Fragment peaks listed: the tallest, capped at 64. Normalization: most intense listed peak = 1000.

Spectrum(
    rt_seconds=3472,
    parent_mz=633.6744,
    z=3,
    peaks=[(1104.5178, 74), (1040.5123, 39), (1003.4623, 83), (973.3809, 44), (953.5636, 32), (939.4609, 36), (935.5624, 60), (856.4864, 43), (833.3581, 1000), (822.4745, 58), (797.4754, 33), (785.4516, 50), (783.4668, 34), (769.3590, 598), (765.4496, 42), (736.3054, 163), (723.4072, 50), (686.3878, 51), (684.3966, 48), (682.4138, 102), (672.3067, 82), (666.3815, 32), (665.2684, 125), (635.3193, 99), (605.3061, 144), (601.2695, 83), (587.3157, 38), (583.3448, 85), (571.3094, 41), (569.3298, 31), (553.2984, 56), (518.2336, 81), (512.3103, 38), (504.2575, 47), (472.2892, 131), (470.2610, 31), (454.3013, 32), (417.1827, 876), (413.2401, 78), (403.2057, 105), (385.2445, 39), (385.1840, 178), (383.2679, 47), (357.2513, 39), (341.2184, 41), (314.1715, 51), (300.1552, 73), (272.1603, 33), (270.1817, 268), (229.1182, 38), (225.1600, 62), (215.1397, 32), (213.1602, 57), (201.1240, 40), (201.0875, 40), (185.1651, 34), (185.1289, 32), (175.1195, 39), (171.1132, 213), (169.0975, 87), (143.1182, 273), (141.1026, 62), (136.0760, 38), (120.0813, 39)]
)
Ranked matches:
1. GIVLAEVLTGIPAM(ox)DNNR	almost certain
Theoretical neutral mass: 1897.9931 Da | Source protein: Interleukin-1 receptor-associated kinase-like 2 (IRAK2, O43187) | Residues: 402-419 | Protein's organism: Homo sapiens | Neutral mass: 1898.001 Da
Peaks accounted for: int. PA-CO at 141.1026 | a2 at 143.1182 | int. PA at 169.0975 | b2 at 171.1132 | y1 at 175.1195 | int. LA at 185.1289 | int. IV-CO at 185.1651 | int. AE at 201.0875 | int. EV-CO at 201.1240 | int. IV at 213.1602 | int. LT at 215.1397 | int. EV at 229.1182 | b3 at 270.1817 | int. LTG at 272.1603 | int. AEV at 300.1552 | int. LAE at 314.1715 | b4 at 383.2679 | y7-CH4SO 2+ at 385.1840 | int. LTGI at 385.2445 | y3 at 403.2057 | int. VLAE at 413.2401 | y7 2+ at 417.1827 | b5 at 454.3013 | y4 at 518.2336 | b6 at 583.3448 | y5-CH4SO at 601.2695 | y5 at 665.2684 | y6-CH4SO at 672.3067 | b7 at 682.4138 | y6 at 736.3054 | y7-CH4SO at 769.3590 | y7 at 833.3581 | b10-H2O at 935.5624 | y9-CH4SO at 939.4609 | b10 at 953.5636 | y9 at 1003.4623 | y10-CH4SO at 1040.5123 | y10 at 1104.5178

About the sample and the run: In terms of species, the sample is from Homo sapiens. The peptide ions were fragmented by HCD.